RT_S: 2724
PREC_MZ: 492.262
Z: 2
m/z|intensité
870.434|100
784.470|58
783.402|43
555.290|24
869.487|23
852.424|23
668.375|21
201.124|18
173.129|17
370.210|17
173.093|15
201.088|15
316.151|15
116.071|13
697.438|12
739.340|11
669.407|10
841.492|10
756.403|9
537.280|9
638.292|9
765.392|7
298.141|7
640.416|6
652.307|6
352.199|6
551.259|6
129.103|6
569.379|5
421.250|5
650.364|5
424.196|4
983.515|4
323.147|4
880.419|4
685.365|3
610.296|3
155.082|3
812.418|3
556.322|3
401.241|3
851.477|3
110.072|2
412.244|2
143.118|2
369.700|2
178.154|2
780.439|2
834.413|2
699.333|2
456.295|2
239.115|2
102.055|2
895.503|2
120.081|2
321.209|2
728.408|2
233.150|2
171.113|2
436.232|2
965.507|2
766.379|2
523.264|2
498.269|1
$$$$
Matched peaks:
110.072 Imm-H
143.118 internal-LG-CO
171.113 internal-LG
173.129 a(2)
201.124 b(2)
233.150 y(2)
239.115 internal-HT
298.141 b(3)-H2O
316.151 b(3)
323.147 internal-GQH
352.199 y(3)-H2O
370.210 y(3)
424.196 internal-GQHT
436.232 internal-LGQH
498.269 y(4)
537.280 y(5)-H2O
555.290 y(5)
650.364 y(6)-H2O
668.375 y(6)
765.392 y(7)-H2O
766.379 y(7)-NH3
783.402 y(7)
834.413 b(8)-H2O
852.424 b(8)
870.434 y(8)
983.515 parent
Best candidate: ISDLGQHTL
Reliability: 99%
Not ruled out: -
Cleavages seen: 8 of 8 | Protein: Dolichyl-diphosphooligosaccharide--protein glycosyltransferase 48 kDa subunit (DDOST, P39656) | Protein positions: 164-172 | Protein's organism: Homo sapiens | Measured neutral mass: 982.509 Da

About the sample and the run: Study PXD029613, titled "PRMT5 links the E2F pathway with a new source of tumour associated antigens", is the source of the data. The sample under study is from Homo sapiens. The sample: strain: HCT116; material: colon cancer cells. The samples were not digested with a protease. Data were collected on Orbitrap Fusion Lumos.